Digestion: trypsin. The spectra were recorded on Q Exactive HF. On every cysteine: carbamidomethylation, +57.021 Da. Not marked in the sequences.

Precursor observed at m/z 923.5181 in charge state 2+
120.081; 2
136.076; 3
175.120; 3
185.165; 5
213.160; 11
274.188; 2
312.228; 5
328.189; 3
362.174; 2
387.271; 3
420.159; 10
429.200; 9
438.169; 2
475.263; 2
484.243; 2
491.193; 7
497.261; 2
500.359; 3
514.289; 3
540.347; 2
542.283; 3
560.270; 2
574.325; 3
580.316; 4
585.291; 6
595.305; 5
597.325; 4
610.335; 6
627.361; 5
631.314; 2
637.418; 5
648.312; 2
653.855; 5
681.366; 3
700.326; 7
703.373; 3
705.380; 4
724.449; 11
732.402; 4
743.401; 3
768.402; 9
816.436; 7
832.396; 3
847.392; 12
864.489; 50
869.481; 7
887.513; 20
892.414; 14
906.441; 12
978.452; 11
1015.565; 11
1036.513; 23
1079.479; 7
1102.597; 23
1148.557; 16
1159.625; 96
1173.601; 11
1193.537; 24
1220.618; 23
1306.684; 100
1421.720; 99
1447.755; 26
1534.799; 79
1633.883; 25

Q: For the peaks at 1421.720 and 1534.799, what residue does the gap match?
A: Gap: 113.079 | Match: leucine or isoleucine (L/I) | Residue mass: 113.084

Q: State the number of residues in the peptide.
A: Its length is 16 residues.

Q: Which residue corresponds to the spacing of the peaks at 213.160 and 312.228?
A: The spacing comes out at 99.068. That corresponds to valine (V), residue mass 99.068.

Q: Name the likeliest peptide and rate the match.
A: VLVLDFGSQYSHLIVR
Match confidence: 99%
Alternatives: nothing close

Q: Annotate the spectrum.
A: 1306.684: y(11) | 1421.720: y(12) | 1159.625: y(10) | 1534.799: y(13) | 1633.883: y(14) | 1102.597: y(9) | 887.513: y(7) | 724.449: y(6) | 213.160: b(2) | 1015.565: y(8) | 653.855: y(11)^2 | 312.228: b(3) | 637.418: y(5) | 185.165: a(2) | 580.316: y(10)^2 | 328.189: internal VLD | 175.120: y(1) | 387.271: y(3) | 500.359: y(4) | 136.076: imm(Y) | 540.347: b(5) | 274.188: y(2) | 120.081: imm(F)

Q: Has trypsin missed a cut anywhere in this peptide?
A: None were missed.

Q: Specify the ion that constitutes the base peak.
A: Assignment for m/z 1306.684: y(11), i.e. the last 11 residues (FGSQYSHLIVR), charge 1+.

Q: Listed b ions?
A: b2, b3 and b5.